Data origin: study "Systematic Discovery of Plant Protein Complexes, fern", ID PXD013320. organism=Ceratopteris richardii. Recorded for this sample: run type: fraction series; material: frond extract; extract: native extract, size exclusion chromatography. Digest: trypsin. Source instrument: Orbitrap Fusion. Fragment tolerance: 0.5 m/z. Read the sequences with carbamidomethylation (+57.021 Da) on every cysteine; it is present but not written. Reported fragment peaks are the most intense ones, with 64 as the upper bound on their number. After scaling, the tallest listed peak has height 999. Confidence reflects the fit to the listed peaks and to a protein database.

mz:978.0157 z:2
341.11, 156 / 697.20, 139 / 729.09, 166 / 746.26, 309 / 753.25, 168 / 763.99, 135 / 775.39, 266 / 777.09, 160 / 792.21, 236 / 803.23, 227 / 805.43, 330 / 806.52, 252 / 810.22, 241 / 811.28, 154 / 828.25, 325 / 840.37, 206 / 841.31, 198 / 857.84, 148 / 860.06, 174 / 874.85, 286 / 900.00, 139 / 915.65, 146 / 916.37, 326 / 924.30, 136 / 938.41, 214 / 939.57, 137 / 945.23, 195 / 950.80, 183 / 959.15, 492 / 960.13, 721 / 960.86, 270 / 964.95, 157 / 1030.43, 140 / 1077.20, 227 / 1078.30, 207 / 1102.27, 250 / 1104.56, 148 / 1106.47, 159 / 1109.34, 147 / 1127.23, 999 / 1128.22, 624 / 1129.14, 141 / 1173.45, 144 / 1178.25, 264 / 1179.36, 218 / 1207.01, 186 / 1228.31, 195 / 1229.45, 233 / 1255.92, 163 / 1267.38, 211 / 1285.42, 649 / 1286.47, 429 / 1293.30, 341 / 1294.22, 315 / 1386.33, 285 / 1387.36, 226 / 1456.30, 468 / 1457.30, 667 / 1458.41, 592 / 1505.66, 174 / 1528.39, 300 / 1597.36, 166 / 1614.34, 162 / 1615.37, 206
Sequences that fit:
#1 IGDVIATGTPAGVGSGFNPPK - near certain
PTMs: none
Molecular formula: C87H139N23O28
Precursor mass error: +0.4 ppm
Bond coverage: 10 of 20
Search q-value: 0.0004
Species: Ceratopteris richardii
Precursor neutral mass: 1954.017 Da
Residues whose order the peaks leave open: I1-I5, G12-V13, S15-N18, P19-K21
What each peak is: {"y3": 341.11, "y7": 746.26, "y8": 803.23, "y10": 959.15, "y11": 1030.43, "y12": 1127.23, "y13": 1228.31, "y14": 1285.42, "y15": 1386.33, "y16": 1457.30, "b9": 828.25, "b18": 1614.34, "y12-H2O": 1109.34, "y14-H2O": 1267.38, "b9-H2O": 810.22, "b18-NH3": 1597.36, "y7-NH3 or y16 2+": 729.09, "b9-H2O isotope": 811.28, "y12 isotope": 1128.22, "y14 isotope": 1286.47, "y15 isotope": 1387.36, "y16 isotope": 1458.41}